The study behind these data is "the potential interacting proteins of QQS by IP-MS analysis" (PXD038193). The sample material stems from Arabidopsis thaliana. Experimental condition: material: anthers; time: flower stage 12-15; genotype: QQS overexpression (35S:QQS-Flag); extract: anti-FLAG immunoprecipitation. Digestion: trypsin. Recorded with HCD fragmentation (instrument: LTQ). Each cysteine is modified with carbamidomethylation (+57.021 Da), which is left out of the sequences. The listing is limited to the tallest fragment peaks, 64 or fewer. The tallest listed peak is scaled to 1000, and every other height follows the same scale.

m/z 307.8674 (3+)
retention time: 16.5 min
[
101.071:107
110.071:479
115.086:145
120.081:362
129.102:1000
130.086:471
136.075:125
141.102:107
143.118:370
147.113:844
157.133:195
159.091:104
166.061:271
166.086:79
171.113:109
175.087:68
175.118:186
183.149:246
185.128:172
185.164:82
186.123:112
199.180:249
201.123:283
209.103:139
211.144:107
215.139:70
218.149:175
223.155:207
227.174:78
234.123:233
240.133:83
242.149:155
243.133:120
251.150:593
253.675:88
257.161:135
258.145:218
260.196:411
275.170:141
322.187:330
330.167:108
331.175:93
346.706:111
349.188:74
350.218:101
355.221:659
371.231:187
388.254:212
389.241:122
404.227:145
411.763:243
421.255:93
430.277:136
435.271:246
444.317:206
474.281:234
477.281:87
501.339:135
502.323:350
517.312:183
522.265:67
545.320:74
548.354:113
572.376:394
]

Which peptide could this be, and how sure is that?
#1 VLHALLQK (confidence 0.99)

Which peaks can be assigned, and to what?
immonium Q (101.07), immonium H (110.07), y1-H2O (129.10), y1-NH3 (130.09), y1 (147.11), a2 (185.16), y2-H2O (257.16), y2-NH3 (258.15), y2 (275.17), internal LHA (322.19), y6-NH3++ (346.71), b3 (350.22), y6++ (355.22), y3-NH3 (371.23), y3 (388.25), y7++ (411.76), b4 (421.26), internal LHAL (435.27), y4 (501.34), y5 (572.38)

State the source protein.
Uroporphyrinogen decarboxylase 2, chloroplastic (HEME2, O22886), residues 224 to 231 (shared; other genes: 3).

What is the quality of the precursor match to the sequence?
A theoretical m/z of 307.8675 puts the error at -0.4 ppm.

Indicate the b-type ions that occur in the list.
b3 and b4.

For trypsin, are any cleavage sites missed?
No site was missed.